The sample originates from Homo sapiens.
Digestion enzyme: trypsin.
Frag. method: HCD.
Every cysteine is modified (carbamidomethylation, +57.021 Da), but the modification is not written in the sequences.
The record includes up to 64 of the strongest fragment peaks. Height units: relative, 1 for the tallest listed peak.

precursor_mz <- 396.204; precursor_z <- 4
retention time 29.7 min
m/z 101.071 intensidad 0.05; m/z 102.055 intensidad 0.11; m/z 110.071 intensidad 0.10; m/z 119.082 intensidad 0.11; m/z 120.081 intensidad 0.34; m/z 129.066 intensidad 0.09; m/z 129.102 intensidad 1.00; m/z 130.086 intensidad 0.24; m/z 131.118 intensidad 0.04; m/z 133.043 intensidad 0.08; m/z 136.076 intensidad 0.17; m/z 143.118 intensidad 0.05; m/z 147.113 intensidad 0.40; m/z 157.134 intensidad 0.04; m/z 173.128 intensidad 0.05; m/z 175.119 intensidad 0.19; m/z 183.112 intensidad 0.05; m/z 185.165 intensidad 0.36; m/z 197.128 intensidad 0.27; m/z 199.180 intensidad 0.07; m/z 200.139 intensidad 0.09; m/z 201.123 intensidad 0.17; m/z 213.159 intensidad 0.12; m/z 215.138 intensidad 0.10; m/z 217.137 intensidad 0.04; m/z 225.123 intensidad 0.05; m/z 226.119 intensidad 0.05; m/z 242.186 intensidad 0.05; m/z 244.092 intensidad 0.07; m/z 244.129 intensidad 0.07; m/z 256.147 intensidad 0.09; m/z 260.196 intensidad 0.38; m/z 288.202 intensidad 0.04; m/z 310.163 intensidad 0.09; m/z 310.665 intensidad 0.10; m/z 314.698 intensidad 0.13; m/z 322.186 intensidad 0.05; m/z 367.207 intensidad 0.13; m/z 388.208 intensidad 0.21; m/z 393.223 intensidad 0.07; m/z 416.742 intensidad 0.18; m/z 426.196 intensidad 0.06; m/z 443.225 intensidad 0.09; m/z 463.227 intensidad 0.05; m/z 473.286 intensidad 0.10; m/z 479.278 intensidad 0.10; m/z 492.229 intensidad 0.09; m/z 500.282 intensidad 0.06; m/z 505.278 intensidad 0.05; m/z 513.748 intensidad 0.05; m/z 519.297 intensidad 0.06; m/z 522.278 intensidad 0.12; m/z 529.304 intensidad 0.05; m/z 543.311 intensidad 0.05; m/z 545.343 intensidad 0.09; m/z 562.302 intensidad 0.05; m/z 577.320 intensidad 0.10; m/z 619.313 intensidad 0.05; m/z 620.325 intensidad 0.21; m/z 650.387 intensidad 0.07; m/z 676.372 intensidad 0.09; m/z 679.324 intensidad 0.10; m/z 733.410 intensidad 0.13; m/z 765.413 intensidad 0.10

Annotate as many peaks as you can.
129.102: y1-H2O+, 147.113: y1+, 260.196: y2+, 120.081: Imm-F, 130.086: y1-NH3+, 765.413: y6+, 443.225: b4+, 200.139: b2+, 133.043: Imm-C(cam), 650.387: y5+, 426.196: b4-NH3+, 242.186: y2-H2O+, 513.748: y8++, 463.227: y7++, 183.112: b2-NH3+, 101.071: Imm-Q

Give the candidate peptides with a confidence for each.
  AKDQLTCN(deam)KFDLK [very high, 99%]